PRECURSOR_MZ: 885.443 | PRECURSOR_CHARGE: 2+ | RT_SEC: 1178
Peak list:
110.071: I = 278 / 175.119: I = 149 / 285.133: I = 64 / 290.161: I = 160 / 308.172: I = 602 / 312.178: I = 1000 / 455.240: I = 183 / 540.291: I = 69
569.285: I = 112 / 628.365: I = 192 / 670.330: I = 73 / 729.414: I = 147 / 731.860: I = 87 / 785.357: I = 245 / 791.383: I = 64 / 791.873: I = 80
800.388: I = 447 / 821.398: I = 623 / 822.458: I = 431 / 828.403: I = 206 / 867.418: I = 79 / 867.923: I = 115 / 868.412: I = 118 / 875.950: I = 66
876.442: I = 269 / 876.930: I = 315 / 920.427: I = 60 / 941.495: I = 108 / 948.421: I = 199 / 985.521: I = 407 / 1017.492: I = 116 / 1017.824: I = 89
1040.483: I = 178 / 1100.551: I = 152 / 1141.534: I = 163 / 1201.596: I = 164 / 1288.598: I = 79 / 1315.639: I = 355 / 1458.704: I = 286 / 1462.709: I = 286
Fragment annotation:
mz,ion
110.071,imm H
175.119,y1
285.133,int(HF)
290.161,b3-H2O
308.172,b3
312.178,y2
455.240,b4
540.291,y4
569.285,b5
670.330,b6
731.860,y12^2
785.357,b7
791.383,y13-H2O^2
791.873,y13-NH3^2
800.388,y13^2
822.458,y7
876.442,precursor-H2O^2
876.930,precursor-NH3^2
920.427,a8
948.421,b8
985.521,y8
1100.551,y9
1201.596,y10
1315.639,y11
1458.704,b13
1462.709,y12
Assignment: GLHFNTDYPGKLDHR (confident)
Formula: C79H116N24O23; Monoisotopic mass: 1768.8645 Da; Explained intensity: 74%; Cleavages seen: 10 of 14; Precursor neutral mass: 1768.871 Da; Order not shown by the fragments: G1-L2, P9-K11, L12-D13

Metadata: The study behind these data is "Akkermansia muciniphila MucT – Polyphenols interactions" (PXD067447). Material from Akkermansia muciniphila ATCC BAA-835 was analysed. Sample details: strain: MucT (ATCC BAA-835); material: cells; medium: basal medium; treatment: vehicle control; time: 21 h. Proteolysis: trypsin. Instrument and fragmentation method: Orbitrap Exploris 480, HCD.